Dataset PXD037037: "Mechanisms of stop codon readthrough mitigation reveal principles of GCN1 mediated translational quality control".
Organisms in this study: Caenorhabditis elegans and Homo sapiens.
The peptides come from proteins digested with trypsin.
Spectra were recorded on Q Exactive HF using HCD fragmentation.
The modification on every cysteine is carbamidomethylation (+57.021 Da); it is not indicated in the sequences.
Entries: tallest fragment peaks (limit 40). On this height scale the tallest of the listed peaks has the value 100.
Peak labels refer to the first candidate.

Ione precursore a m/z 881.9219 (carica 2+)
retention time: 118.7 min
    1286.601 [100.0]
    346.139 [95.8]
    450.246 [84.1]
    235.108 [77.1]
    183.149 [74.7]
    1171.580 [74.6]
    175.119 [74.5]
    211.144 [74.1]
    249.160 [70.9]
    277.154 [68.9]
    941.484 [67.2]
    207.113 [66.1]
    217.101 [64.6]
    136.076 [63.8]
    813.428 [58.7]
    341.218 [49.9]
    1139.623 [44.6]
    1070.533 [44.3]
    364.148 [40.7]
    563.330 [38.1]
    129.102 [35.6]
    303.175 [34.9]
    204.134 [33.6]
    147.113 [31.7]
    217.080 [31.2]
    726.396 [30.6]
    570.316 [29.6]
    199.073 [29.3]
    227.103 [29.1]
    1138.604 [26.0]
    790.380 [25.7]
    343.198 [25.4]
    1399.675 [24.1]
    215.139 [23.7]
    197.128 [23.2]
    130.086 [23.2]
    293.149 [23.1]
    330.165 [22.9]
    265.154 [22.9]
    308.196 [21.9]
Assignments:
m/z 175.119: y1 +R
m/z 303.175: y2 +Q
m/z 450.246: y3 +F
m/z 563.330: y4 +I
m/z 726.396: y5 +Y
m/z 813.428: y6 +S
m/z 941.484: y7 +Q
m/z 1070.533: y8 +E
m/z 1171.580: y9 +T
m/z 1286.601: y10 +D
m/z 1399.675: y11 +L
m/z 235.108: b2 +FS
m/z 364.148: b3 +E
m/z 217.101: b2-H2O
m/z 346.139: b3-H2O
m/z 207.113: a2
m/z 199.073: internal SE-H2O
m/z 217.080: internal SE
m/z 249.160: internal YI-CO
m/z 277.154: internal YI
m/z 330.165: internal SEL
m/z 136.076: imm Y
Assignment: FSELDTEQSYIFQR, probability 99%
PTMs: none; Calculated monoisotopic mass: 1761.8210 Da; Precursor mass error: +4.7 ppm; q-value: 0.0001